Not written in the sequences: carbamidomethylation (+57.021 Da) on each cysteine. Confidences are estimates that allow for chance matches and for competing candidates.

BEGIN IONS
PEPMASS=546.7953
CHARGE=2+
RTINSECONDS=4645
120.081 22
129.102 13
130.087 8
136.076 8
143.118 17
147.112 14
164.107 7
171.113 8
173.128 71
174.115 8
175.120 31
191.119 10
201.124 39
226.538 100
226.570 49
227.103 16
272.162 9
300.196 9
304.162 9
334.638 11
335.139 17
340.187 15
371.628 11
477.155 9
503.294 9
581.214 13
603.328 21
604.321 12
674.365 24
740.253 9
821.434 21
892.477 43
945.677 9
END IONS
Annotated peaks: y1+ 175.12, y2+ 304.16, y4+ 603.33, y5+ 674.37, y6+ 821.43, y7+ 892.48, b2+ 201.12, b3+ 272.16, a2+ 173.13, F immonium 120.08
Candidate: SLAFAWIER - 99%
Mods: none; Elemental formula: C52H77N13O13; Calculated mass: 1091.5764 Da; Precursor mass error: -0.3 ppm; Intensity explained: 43%; Bond coverage: 6 of 8; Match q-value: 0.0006

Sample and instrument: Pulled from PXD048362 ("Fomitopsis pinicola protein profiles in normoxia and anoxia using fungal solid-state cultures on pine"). Biological source: Fomitopsis pinicola. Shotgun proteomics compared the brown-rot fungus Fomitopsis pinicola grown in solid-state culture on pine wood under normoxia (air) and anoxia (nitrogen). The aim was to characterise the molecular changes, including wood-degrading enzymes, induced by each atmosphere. Digestion: trypsin. Data acquired on Orbitrap Exploris 480.